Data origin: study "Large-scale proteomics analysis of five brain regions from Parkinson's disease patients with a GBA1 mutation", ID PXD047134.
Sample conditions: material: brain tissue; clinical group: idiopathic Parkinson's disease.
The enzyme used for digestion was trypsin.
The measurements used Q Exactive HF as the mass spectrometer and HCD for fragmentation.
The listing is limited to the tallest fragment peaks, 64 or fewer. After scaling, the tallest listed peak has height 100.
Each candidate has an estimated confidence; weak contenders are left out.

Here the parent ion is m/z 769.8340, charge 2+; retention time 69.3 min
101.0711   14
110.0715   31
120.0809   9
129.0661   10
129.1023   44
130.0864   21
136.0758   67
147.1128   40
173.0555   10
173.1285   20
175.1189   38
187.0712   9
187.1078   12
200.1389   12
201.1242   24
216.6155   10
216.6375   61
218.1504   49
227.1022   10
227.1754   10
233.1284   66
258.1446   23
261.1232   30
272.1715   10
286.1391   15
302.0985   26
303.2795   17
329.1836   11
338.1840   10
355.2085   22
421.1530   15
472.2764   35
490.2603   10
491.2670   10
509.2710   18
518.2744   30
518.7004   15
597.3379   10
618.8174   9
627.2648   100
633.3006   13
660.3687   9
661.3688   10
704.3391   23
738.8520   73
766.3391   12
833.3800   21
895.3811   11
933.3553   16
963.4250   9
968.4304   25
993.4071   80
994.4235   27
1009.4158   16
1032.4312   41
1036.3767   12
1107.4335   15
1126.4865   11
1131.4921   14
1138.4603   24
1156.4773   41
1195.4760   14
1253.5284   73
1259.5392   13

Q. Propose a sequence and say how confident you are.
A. DGLPYC(+57.02)EADYHAK - very high, 99%

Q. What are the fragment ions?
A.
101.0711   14 ?
110.0715   31 imm(H)
120.0809   9 ?
129.0661   10 ?
129.1023   44 y1-H2O+
130.0864   21 y1-NH3+
136.0758   67 imm(Y)
147.1128   40 y1+
173.0555   10 b2+
173.1285   20 ?
175.1189   38 ?
187.0712   9 internal AD
187.1078   12 ?
200.1389   12 y2-H2O+
201.1242   24 y2-NH3+
216.6155   10 ?
216.6375   61 ?
218.1504   49 y2+
227.1022   10 ?
227.1754   10 ?
233.1284   66 internal PY-CO
258.1446   23 a3+
261.1232   30 internal PY
272.1715   10 ?
286.1391   15 b3+
302.0985   26 ?
303.2795   17 ?
329.1836   11 ?
338.1840   10 y3-NH3+
355.2085   22 y3+
421.1530   15 internal PYC(+57.02)
472.2764   35 ?
490.2603   10 ?
491.2670   10 ?
509.2710   18 ?
518.2744   30 y4+
518.7004   15 ?
597.3379   10 ?
618.8174   9 ?
627.2648   100 y10++
633.3006   13 y5+
660.3687   9 ?
661.3688   10 ?
704.3391   23 y6+
738.8520   73 ?
766.3391   12 ?
833.3800   21 y7+
895.3811   11 ?
933.3553   16 ?
963.4250   9 ?
968.4304   25 ?
993.4071   80 y8+
994.4235   27 ?
1009.4158   16 ?
1032.4312   41 ?
1036.3767   12 ?
1107.4335   15 ?
1126.4865   11 ?
1131.4921   14 ?
1138.4603   24 y9-H2O+
1156.4773   41 y9+
1195.4760   14 ?
1253.5284   73 y10+
1259.5392   13 ?